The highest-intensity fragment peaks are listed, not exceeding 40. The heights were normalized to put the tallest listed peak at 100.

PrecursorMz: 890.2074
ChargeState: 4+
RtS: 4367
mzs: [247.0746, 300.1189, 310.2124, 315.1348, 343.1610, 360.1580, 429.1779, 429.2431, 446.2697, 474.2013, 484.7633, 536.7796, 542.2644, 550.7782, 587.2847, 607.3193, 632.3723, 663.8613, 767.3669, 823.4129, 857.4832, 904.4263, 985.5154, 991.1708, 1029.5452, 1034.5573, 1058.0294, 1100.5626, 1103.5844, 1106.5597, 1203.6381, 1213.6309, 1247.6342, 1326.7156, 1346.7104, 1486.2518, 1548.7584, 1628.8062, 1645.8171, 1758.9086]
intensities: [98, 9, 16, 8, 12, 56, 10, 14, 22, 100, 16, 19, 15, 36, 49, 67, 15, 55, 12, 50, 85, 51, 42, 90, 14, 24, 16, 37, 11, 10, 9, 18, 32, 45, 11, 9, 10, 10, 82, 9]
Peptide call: DMLNIPSSASHSLHPVLLPSDVFDQPQSVGNKK (90%)
Elemental formula: C156H249N43O50S | Calculated monoisotopic mass: 3556.7984 Da | Intensity explained: 67% | Cleavages seen: 14 of 32 | From protein: RNA-binding region-containing protein 3 (Rnpc3, Q3UZ01) | Measured neutral mass: 3556.800 Da | Residues the ladder does not order: D1-M2, P6-H14, P15-L17, S20-D21, D24-Q25, P26-Q27, S28-V29, G30-K33
Peak identities: b2 247.0746, internal PSD 300.1189, internal PVL 310.2124, internal PSSA 343.1610, b3 360.1580, y8++ 429.2431, y4 446.2697, b4 474.2013, y9-NH3++ 484.7633, b5 587.2847, y6 632.3723, y15++ 823.4129, y8 857.4832, y28+++ 991.1708, y19++ 1034.5573, y10 1100.5626, b21++ 1106.5597, y11 1247.6342, y12 1346.7104, y28++ 1486.2518, y14 1548.7584, y15-NH3 1628.8062, y15 1645.8171, y16 1758.9086

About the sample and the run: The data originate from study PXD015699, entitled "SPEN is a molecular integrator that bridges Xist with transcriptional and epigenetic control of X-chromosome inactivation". The specimen is from Mus musculus. Recorded for this sample: material: nuclear extract; extract: GFP-trap immunoprecipitate. The proteins had been digested by trypsin. Acquisition: HCD on Q Exactive HF-X.